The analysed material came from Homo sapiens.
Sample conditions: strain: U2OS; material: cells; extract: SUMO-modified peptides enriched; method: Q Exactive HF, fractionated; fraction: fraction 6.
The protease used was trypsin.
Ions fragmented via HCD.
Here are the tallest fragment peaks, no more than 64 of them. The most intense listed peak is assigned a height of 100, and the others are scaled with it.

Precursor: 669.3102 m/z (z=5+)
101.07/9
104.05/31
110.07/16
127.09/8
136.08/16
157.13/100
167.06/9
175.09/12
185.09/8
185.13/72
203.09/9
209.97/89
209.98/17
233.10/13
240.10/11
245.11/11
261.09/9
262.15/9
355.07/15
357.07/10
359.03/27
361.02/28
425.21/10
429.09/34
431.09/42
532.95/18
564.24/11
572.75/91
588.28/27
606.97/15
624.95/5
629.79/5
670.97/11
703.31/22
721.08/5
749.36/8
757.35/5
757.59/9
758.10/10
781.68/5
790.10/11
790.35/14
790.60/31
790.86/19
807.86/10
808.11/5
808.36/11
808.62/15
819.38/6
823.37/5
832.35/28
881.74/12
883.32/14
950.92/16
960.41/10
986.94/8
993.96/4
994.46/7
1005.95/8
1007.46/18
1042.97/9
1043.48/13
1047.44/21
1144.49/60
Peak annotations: immonium Q (101.07); immonium M (104.05); immonium H (110.07); immonium Y (136.08); a2 (157.13); internal AM-CO (175.09); internal PS (185.09); b2 (185.13); internal AM (203.09); internal ME-CO (233.10); internal ME (261.09); y2 (262.15); y3 (425.21); y9-NH3^2+ (564.24); y9^2+ (572.75); y4 (588.28); y17^3+ (670.97); y5 (703.31); y14^2+ (823.37); y6 (832.35); y7 (960.41); y17^2+ (1005.95); b18^2+ (1042.97); b18^2+ isotope (1043.48); y8 (1047.44); y9 (1144.49)
Interpretation: LAMEQQWLHGHPHMHGGHLPSQEDYYSR via the M+1 peak
Conf.: 85%
Other candidates: n/a
Molecular formula: C147H209N45O42S2
Bond coverage: 12 of 27
From protein: Arginine-glutamic acid dipeptide repeats protein (RERE, Q9P2R6)
Observed mass: 3341.515 Da (M+1 peak)
Order not fixed by the main ion series: L1-A2, M3-H11, P12-M14, H15-H18, S27-R28